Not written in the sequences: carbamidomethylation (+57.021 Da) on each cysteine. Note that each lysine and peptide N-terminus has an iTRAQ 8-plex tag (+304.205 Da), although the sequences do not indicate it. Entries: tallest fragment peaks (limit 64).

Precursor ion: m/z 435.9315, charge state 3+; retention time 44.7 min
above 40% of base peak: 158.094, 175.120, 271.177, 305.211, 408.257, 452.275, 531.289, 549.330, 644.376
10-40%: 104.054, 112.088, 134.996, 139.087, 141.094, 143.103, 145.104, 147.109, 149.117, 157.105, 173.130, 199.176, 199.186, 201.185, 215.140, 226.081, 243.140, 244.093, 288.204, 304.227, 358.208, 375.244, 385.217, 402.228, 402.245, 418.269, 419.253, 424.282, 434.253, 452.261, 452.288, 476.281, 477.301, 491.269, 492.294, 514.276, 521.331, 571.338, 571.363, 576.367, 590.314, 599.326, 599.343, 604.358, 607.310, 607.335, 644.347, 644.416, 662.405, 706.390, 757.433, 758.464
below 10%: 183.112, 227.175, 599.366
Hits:
  MLLIENLR (0.99)
Precursor error: -5.1 ppm
Matched intensity: 39%
Bond coverage: 6 of 7
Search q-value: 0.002
From protein: Integrin beta (ITGB4, A0ABI8ACR6)
Protein's organism: Felis catus
Observed mass: 1304.773 Da
Residues whose order the peaks leave open: M1-L2
Annotation: 175.120 = y1 +R | 288.204 = y2 +L | 402.245 = y3 +N | 531.289 = y4 +E | 644.376 = y5 +I | 549.330 = b2 +ML | 158.094 = y1-17 | 271.177 = y2-17 | 385.217 = y3-17 | 644.416 = b3-18 | 408.257 = a1 | 104.054 = imm M | 112.088 = imm R-17 | 305.211 = tag ion

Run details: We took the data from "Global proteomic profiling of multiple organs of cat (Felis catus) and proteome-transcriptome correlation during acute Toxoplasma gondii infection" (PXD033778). Sample species: Felis catus. Sample details: time: 7 days post-infection. Cleaved with trypsin. The data come from TripleTOF 5600.